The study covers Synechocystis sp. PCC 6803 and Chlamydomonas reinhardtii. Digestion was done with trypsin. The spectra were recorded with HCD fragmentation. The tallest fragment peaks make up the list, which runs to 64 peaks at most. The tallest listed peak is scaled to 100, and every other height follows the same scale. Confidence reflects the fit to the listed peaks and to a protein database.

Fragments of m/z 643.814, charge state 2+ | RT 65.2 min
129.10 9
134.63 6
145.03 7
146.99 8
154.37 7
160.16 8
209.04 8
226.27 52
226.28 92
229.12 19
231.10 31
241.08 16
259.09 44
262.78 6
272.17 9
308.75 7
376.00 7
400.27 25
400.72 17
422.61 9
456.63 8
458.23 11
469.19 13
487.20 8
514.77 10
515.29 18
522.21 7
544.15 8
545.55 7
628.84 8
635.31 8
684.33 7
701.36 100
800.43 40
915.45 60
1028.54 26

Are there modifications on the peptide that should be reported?
None.

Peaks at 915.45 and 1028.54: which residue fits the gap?
Peak-to-peak difference 113.09; matches leucine or isoleucine (L/I), residue mass 113.08.

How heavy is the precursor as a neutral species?
With 1.00728 as the proton mass, (m/z − 1.00728) × 2 = 1285.613 Da.

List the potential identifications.
EEIDVGEDKPR, firm

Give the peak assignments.
272.17 → y2
400.27 → y3
515.29 → y4
701.36 → y6
800.43 → y7
400.72 → y7++
915.45 → y8
458.23 → y8++
1028.54 → y9
514.77 → y9++
259.09 → b2
487.20 → b4
684.33 → y6-NH3
241.08 → b2-H2O
469.19 → b4-H2O
231.10 → a2
229.12 → int ID

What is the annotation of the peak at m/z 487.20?
m/z 487.20 is assigned as b4, that is, the first 4 residues (EEID), charge 1+.

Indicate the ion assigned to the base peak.
Ion: y6. m/z: 701.36. Corresponds to the last 6 residues (GEDKPR), charge 1+.

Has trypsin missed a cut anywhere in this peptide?
None were missed.